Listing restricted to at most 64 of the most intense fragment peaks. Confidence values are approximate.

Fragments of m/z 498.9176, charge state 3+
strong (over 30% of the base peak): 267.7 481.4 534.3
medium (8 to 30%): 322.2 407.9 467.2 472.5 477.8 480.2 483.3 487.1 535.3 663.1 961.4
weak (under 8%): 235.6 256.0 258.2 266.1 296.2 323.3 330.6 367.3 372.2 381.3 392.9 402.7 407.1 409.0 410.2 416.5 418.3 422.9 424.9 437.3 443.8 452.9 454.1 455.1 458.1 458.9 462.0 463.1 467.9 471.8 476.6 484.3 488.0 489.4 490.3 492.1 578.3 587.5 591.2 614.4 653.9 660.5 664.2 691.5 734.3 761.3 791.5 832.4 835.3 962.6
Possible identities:
  (+57.02)-LPLHAATAEPDM(+15.99)R (20%)
  LPLH(+57.02)AATAEPDM(+15.99)R (15%)
Explained peaks under the best match: 322.2 y2+, 437.3 y3+, 534.3 y4+, 267.7 y4++, 734.3 y6+, 835.3 y7+, 418.3 y7++, 614.4 y11++, 761.3 b7+, 832.4 b8+, 961.4 b9+, 481.4 b9++, 480.2 y9-H2O++, 407.9 b8-H2O++, 472.5 b9-H2O++, 663.1 y5+ or y12++, 535.3 y4+ 13C, 962.6 b9+ 13C

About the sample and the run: Sample source (organism): Homo sapiens. The sample: strain: HEK293; material: cells; genotype: overexpression of FLAG-ANKRD55 isoform 001; extract: nuclear extract, FLAG immunoprecipitate; method: nanoLC-MS/MS, LTQ Orbitrap XL, DDA CID. Proteins were proteolysed with trypsin. Fragmentation mode: CID. Low-resolution MS/MS; allow 0.5 m/z on fragment masses.